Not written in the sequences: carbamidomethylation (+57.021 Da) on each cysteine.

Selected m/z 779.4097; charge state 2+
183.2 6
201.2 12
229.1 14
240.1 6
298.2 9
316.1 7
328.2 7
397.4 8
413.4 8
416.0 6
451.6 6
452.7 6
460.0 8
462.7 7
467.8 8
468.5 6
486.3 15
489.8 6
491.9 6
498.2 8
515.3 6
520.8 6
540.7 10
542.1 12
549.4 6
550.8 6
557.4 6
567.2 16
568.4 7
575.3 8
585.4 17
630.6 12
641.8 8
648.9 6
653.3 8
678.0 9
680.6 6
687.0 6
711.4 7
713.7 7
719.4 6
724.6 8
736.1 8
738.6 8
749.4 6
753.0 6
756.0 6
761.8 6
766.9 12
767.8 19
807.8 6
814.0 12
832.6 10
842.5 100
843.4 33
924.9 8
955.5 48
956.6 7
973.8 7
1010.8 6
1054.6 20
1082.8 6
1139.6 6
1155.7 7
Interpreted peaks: y4 (515.3), y5 +D (630.6), y7 +PD (842.5), y8 +I (955.5), y9 +V (1054.6), y10 +T (1155.7), b2 +DL (229.1), b3 +S (316.1), b3-H2O (298.2), b5-H2O (486.3), b6-H2O (585.4), a2 (201.2), a6 (575.3), y7 M+1 (843.4), y8 M+1 (956.6)
Peptide matches:
1. DLSSTVIPDDVIQR | 0.99
Modified residues: none
Molecular formula: C66H112N18O25
Calculated monoisotopic mass: 1556.8046 Da
Mass error: +0.2 ppm
Cleavages seen: 8 of 13
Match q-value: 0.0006
Source protein: 2-hydroxyacid dehydrogenase (KEC54_00175, A0AAX3WHL6)
Location: 269-282
Measured neutral mass: 1556.805 Da
Order taken from the database: D1-L2, P8-D9, V11-R14

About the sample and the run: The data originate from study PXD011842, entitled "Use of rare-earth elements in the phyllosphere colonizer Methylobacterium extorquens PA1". Organism(s): Methylorubrum extorquens PA1. Protease: trypsin. Instrument: Orbitrap Fusion; fragmentation: HCD. Expect fragment mass errors of up to 0.5 m/z.